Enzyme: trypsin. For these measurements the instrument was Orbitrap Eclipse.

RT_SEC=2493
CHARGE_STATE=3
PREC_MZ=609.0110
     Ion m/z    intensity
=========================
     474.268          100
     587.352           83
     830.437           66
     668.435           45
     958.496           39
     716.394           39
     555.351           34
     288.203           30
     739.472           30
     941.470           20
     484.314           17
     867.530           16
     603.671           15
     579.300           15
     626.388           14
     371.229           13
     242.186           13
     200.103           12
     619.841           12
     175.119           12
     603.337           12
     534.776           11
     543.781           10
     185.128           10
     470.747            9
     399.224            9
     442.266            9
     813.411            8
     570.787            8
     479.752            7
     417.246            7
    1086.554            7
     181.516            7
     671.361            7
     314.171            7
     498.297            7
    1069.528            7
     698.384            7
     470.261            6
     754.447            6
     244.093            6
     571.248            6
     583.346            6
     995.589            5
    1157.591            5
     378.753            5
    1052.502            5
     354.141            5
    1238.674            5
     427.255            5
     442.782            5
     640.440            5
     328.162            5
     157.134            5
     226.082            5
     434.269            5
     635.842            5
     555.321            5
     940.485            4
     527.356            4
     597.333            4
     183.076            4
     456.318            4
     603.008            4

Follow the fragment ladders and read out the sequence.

The uncharged mass of the precursor at m/z 609.0110 (3+) is 1824.011 Da.

Beginning at water plus a proton (19.018), read the y ions from the C-terminus:
y1 175.119: +156.101 = R
y2 288.203: +113.084 = L/I
y3 417.246: +129.043 = E
y4 474.268: +57.022 = G
y5 587.352: +113.084 = L/I
y6 716.394: +129.042 = E
y7 830.437: +114.043 = N
y8 958.496: +128.059 = Q
y9 1086.554: +128.058 = Q
y10 1157.591: +71.037 = A
Remaining mass between the last y ion and MH+: 667.43 = a stretch that the mass alone does not identify

b ladder (N-terminus first), start = proton (1.007):
b2 242.186: +241.179 = a gap consistent with K + L/I
b3 371.229: +129.043 = E
b4 484.314: +113.085 = L/I
b5 555.351: +71.037 = A
b6 668.435: +113.084 = L/I
b7 739.472: +71.037 = A
b8 867.530: +128.058 = Q
b9 995.589: +128.059 = Q
b11 1238.674: +243.085 = a gap consistent with D + Q, or E + N, or G + W

That gives [gap 241.179]ELALAQQNELGELR; these steps do not settle the rest. Read L as L or I.

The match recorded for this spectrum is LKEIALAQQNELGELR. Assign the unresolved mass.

LK weighs 241.179, for the gap of 241.179.
The peptide's calculated mass is 1824.011 Da.

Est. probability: 99%
Fragment assignments:
mz,ion
175.119,y1
288.203,y2
417.246,y3
474.268,y4
587.352,y5
716.394,y6
830.437,y7
958.496,y8
479.752,y8^2
1086.554,y9
543.781,y9^2
1157.591,y10
579.300,y10^2
635.842,y11^2
671.361,y12^2
242.186,b2
371.229,b3
484.314,b4
555.351,b5
668.435,b6
739.472,b7
867.530,b8
434.269,b8^2
995.589,b9
498.297,b9^2
555.321,b10^2
1238.674,b11
619.841,b11^2
698.384,y6-H2O
813.411,y7-NH3
940.485,y8-H2O
941.470,y8-NH3
470.747,y8-H2O^2
1069.528,y9-NH3
534.776,y9-H2O^2
570.787,y10-NH3^2
456.318,a4
527.356,a5
640.440,a6
603.008,precursor-H2O^3
603.337,precursor-NH3^3
157.134,int. IA-CO
185.128,int. IA
200.103,int. AQ
226.082,int. NE-H2O
244.093,int. NE
314.171,int. EIA
328.162,int. AQQ
427.255,int. EIAL
442.266,int. KEIA
603.671,precursor-NH3^3 isotope